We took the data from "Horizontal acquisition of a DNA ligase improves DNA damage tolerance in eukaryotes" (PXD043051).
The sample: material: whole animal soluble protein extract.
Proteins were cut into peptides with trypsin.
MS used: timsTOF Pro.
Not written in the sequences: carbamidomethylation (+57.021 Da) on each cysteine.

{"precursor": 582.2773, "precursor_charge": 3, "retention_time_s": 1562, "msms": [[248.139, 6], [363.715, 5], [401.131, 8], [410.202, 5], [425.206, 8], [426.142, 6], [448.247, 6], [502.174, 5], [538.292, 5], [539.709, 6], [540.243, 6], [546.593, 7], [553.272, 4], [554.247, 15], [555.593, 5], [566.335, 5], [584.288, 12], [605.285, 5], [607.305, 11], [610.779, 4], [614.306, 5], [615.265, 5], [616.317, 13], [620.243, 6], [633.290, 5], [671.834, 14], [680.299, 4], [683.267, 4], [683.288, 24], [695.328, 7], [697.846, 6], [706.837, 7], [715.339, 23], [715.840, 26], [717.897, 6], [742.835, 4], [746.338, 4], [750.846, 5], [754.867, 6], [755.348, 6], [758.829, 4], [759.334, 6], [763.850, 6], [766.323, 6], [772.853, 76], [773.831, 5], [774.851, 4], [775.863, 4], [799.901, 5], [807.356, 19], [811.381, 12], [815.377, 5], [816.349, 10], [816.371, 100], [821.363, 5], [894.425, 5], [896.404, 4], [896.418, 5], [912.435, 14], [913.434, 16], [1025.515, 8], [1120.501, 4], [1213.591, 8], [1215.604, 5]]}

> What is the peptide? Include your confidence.
LSDSESTLTKEEYDK
Confidence: 0.99

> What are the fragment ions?
425.206  y3+
554.247  y4+
607.305  y10++
671.834  y11++
683.288  y5+
706.837  y12-NH3++
715.339  y12++
715.840  y12++ isotope
763.850  y13-H2O++
772.853  y13++
807.356  y14-H2O++
811.381  y6+
815.377  b8-H2O+
816.371  y14++
894.425  y7-H2O+
912.435  y7+
1025.515  y8+
1213.591  y10+